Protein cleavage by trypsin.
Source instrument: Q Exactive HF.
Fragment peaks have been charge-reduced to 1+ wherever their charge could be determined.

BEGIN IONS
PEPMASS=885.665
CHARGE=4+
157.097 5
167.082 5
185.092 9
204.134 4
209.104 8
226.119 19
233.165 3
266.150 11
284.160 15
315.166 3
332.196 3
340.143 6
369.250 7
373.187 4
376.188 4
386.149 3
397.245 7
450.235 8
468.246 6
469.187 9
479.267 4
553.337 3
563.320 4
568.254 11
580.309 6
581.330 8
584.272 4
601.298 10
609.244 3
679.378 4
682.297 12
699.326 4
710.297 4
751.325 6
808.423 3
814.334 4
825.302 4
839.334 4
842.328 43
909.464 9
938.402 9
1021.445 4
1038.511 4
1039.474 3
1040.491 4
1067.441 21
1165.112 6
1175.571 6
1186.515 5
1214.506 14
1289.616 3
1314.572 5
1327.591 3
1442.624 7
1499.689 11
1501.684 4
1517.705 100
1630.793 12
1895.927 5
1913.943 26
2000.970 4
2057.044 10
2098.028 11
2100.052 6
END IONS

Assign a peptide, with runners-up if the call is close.
AHMEVNC[+57.0215]PQFLDPSPSVIPMNHETEVTFQGK, 99%

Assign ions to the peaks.
y2 204.134, y3 332.196, y5 580.309, y6 679.378, y7 808.423, y8 909.464, y9 1038.511, y10 1175.571, y11 1289.616, y13 1517.705, y14 1630.793, y17 1913.943, y18 2000.970, y19 2098.028, b2 209.104, b3 340.143, b4 469.187, b5 568.254, b6 682.297, b7 842.328, b9 1067.441, b10 1214.506, b11 1327.591, b12 1442.624, y3-NH3 315.166, y13-H2O 1499.689, y17-H2O 1895.927, b7-NH3 825.302, a7 814.334, a10 1186.515, internal PS-CO 157.097, internal PS-H2O 167.082, internal PS 185.092, internal PQ 226.119, internal PSV-H2O 266.150, internal PSV 284.160, internal PQF 373.187, internal FLD 376.188, internal C[+57.0215]PQ 386.149, internal PSVI 397.245, internal PSPSV 468.246, internal PSPSVI 581.330, internal PQFLD 601.298, internal PMNHE 609.244, internal PMNHET 710.297